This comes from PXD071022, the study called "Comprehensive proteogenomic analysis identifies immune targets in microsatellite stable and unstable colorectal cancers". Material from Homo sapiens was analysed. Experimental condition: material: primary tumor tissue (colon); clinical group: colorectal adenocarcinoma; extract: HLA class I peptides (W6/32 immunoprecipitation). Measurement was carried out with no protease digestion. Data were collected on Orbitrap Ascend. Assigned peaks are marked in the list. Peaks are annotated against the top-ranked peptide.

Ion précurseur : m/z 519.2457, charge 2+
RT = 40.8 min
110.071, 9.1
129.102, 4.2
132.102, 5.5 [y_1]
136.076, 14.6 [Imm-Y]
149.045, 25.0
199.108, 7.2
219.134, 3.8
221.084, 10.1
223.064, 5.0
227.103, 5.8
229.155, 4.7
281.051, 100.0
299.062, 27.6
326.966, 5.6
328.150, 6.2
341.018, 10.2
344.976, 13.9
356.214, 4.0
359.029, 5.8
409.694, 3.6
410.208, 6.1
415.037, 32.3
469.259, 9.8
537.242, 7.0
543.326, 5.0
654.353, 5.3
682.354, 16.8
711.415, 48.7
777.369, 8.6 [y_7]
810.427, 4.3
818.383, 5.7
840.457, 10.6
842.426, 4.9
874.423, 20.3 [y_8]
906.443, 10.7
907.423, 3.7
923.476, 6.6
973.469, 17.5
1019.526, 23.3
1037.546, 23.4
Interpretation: YPNRGNTCL
Est. probability: 90%
Mods: none; Formula: C43H68N14O14S; Calculated monoisotopic mass: 1036.4760 Da; Share of listed intensity explained: 9%; From protein: Protein Churchill (CHURC1, Q8WUH1); Location: 10-18; Measured neutral mass: 1036.477 Da
Probably co-isolated: TPEPAPRASL/2 at m/z 519.78, with b_2 199.108, y_2 219.134, b_3 328.150, y_5 543.326, y_7 711.415, y_8 840.457